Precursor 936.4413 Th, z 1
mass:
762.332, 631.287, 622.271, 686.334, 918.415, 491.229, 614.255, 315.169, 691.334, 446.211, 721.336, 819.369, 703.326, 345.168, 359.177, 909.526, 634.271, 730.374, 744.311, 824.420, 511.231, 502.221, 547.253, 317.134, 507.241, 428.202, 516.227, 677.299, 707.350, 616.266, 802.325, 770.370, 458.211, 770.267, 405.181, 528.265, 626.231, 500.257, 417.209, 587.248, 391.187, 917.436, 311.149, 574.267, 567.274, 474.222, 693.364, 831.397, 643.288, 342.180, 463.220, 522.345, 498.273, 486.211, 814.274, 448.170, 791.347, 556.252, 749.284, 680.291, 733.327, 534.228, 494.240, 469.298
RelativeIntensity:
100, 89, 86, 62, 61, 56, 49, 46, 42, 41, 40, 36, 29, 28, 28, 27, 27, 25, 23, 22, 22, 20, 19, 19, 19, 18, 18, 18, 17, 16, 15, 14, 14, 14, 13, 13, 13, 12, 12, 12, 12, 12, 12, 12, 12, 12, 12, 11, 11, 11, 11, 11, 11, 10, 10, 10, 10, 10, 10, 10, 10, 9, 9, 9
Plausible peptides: {"SQVMQGMGV": 0.99}
Modifications: none; Molecular formula: C37H65N11O13S2; Explained intensity: 50%; Protein match: Heterogeneous nuclear ribonucleoprotein F (HNRNPF, P52597)
What each peak is: 315.169 [b3+], 317.134 [internal MQG], 359.177 [internal QVM], 428.202 [b4-H2O+], 446.211 [b4+], 448.170 [internal MQGM], 491.229 [y5+], 556.252 [b5-H2O+], 574.267 [b5+], 614.255 [b6-NH3+], 622.271 [y6+], 631.287 [b6+], 721.336 [y7+], 744.311 [b7-H2O+], 762.332 [b7+], 791.347 [a8+], 802.325 [b8-NH3+], 819.369 [b8+], 918.415 [parent-H2O+]

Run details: Sample organism: Homo sapiens. Islets lysed by bead beating in IGEPAL buffer; HLA-I complexes immunoprecipitated with W6/32 beads, peptides acid-eluted, 5 kDa filtered, C18 cleaned; nanoElute Aurora C18 60 min gradient on timsTOF SCP, DDA-PASEF. Recorded for this sample: material: pancreatic islets; clinical group: non-diabetic donor; treatment: none (untreated); extract: HLA class I-bound peptides (W6/32 immunoprecipitation). The analysis was done without digesting the sample with a protease. Instrument used: timsTOF SCP.